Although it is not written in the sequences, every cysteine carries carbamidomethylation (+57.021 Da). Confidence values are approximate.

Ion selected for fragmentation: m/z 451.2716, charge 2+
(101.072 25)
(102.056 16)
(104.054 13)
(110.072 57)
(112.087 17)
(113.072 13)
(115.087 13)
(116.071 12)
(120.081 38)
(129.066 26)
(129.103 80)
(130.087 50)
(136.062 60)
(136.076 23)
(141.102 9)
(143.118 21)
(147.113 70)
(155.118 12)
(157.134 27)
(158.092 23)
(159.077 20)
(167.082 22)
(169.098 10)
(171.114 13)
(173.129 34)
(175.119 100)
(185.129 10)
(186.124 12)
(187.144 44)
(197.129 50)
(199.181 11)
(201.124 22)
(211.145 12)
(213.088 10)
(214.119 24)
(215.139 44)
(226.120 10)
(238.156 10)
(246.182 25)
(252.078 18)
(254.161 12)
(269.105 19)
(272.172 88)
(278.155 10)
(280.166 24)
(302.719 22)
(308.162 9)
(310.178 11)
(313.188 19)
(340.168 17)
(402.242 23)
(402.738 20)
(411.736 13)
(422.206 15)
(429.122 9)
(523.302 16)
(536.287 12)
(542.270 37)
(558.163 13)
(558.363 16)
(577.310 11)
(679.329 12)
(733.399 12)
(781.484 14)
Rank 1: [Acetyl]-STINVVVK
Assignment confidence: fairly high
Modifications: acetylation on the N-terminus
Mass error: +0.7 ppm
Matched intensity: 17%
Bonds covered: 3 of 7
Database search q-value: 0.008
Protein match: Ubiquitin carboxyl-terminal hydrolase (NCU01919, Q7SH87)
Organism: Neurospora crassa
Order not fixed by the main ion series: S1-I3, N4-V6
Peaks accounted for: 129.103 y1-H2O; 147.113 y1; 130.087 y1-NH3; 246.182 y2; 102.056 a1; 558.363 y5; 213.088 b2-H2O

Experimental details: The sample analysed here came from Neurospora crassa. Recorded for this sample: strain: FGSC 2489; genotype: wild type; medium: Vogel's salts, pre-grown on 2% sucrose; treatment: glucomannodextrins; dose: 2 mM; time: 2 minute; extract: IMAC phosphopeptide enrichment. Digestion of the proteins employed trypsin. Instrument for these spectra: Q Exactive.